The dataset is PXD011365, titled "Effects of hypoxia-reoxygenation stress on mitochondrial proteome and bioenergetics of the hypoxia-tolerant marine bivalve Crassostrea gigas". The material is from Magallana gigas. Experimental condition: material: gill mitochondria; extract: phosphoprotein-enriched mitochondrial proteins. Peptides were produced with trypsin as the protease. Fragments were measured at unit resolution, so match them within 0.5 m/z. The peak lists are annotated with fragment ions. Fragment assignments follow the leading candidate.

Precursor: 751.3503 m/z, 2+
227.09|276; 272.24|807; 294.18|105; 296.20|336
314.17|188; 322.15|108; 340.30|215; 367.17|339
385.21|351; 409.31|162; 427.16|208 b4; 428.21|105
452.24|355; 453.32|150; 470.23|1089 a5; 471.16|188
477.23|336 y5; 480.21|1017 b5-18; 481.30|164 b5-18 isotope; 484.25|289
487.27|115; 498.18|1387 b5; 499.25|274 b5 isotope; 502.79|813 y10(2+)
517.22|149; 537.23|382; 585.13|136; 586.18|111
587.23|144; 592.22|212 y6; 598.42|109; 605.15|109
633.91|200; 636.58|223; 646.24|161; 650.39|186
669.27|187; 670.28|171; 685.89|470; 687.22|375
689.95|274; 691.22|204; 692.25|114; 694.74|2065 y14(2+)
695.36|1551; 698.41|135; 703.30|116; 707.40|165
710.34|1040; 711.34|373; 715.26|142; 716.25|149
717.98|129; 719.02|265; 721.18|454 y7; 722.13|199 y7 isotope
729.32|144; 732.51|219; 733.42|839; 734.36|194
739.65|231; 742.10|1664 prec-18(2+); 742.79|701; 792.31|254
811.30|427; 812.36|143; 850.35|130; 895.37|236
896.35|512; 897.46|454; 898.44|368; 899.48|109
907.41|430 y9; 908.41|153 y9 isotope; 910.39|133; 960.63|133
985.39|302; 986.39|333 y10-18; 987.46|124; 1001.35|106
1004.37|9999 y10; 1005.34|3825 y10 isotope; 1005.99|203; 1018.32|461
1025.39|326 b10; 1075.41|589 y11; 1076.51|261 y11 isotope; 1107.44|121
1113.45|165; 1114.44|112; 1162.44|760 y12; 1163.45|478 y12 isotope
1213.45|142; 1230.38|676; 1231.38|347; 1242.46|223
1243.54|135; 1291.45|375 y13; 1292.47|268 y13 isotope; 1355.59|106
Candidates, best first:
1. LPESAPGEEDSTAAK: strong, 90%
Chemical formula: C62H100N16O27; Calculated mass: 1500.6944 Da; Matched intensity: 58%; Cleavages seen: 9 of 14; Observed mass: 1500.686 Da; Stretches of unproven order: G7-E8, S11-K15